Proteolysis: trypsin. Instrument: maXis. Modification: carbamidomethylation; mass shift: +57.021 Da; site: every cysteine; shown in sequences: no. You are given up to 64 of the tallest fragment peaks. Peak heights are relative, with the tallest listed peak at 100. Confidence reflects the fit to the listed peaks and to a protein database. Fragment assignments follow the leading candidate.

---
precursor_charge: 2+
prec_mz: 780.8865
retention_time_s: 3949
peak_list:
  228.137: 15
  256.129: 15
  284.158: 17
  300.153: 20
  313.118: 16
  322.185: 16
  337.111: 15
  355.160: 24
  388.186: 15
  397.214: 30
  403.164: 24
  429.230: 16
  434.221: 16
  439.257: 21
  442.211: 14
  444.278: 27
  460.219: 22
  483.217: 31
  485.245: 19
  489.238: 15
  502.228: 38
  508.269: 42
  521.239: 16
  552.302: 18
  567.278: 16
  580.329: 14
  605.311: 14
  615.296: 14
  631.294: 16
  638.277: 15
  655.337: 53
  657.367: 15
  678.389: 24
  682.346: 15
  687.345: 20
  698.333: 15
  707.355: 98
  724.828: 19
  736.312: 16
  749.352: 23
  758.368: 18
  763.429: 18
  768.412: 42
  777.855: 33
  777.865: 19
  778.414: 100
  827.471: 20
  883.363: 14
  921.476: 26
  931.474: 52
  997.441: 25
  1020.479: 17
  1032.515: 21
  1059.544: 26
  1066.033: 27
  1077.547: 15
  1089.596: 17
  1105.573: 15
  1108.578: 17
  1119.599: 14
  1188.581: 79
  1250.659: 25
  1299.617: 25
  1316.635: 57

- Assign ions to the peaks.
  y2: 322.19
internal-PQE: 355.16
internal-PQEQ: 483.22
b4: 502.23
y3: 508.27
y4: 655.34
y10-H2O 2+: 698.33
y10 2+: 707.36
y5: 768.41
y6: 931.47
y7: 1059.54
y8: 1188.58
y9-NH3: 1299.62
y9: 1316.64

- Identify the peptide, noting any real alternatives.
  FPQEQYLFWFR - confident, 99%

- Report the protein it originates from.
  Trafficking protein particle complex II-specific subunit 130 homolog (TRS130, F4K0C4), residues 76 to 86; the same sequence is also encoded elsewhere (other genes: 3).

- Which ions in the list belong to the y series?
  y2, y3, y4, y5, y6, y7, y8, y9 and y10.

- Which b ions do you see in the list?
  b4.

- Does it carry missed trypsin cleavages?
  It has none.